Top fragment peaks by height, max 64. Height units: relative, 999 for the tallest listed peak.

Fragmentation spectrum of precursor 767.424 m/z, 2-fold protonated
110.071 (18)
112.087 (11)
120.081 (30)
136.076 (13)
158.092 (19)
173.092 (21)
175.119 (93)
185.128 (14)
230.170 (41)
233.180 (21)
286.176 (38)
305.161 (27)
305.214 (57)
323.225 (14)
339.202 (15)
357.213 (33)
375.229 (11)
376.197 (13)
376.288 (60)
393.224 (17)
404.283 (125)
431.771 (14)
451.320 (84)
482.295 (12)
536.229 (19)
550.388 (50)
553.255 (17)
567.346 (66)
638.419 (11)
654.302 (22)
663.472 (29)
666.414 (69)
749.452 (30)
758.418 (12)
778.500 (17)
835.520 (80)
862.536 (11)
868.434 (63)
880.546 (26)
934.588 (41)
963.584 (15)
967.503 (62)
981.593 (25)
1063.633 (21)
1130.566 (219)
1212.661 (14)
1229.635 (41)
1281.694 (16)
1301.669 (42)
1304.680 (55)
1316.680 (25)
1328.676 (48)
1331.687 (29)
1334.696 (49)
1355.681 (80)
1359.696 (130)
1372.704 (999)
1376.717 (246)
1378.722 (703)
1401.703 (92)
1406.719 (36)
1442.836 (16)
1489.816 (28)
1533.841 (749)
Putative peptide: [+304.2071]-VYVTLTC[+57.0215]AFR
Certainty: very high
Other contenders: -
Mods: a TMTpro tag on the N-terminus and carbamidomethylation on C7
Theoretical neutral mass: 1532.8346 Da
Backbone bonds with an ion: 8 of 9
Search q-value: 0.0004
Stretches of unproven order: T4-L5
Peak identities:
mz,ion
1533.841,prec
1130.566,y9
404.283,b1
175.119,y1
666.414,b3
567.346,b2
868.434,y7
967.503,y8
376.288,a1
305.214,tag ion
749.452,b4-H2O
120.081,imm F
305.161,y2-NH3
880.546,b5
981.593,b6
654.302,y5
158.092,y1-NH3
536.229,y4-NH3
553.255,y4
393.224,y3
963.584,b6-H2O
1212.661,b8
136.076,imm Y
376.197,y3-NH3
758.418,prec-H2O++
112.087,imm R-NH3
638.419,a3
862.536,b5-H2O

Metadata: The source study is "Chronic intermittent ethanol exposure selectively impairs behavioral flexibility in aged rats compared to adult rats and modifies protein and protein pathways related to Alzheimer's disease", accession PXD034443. Material from Rattus norvegicus was analysed. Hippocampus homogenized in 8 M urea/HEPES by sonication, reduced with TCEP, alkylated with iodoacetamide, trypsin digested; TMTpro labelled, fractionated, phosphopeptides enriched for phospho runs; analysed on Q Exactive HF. Sample conditions: material: hippocampus; time: young adult (8 weeks old at start); tmt mix: ethanol gavage and water gavage rats; fraction: 20. Proteolysis: trypsin. Which instrument? Q Exactive HF.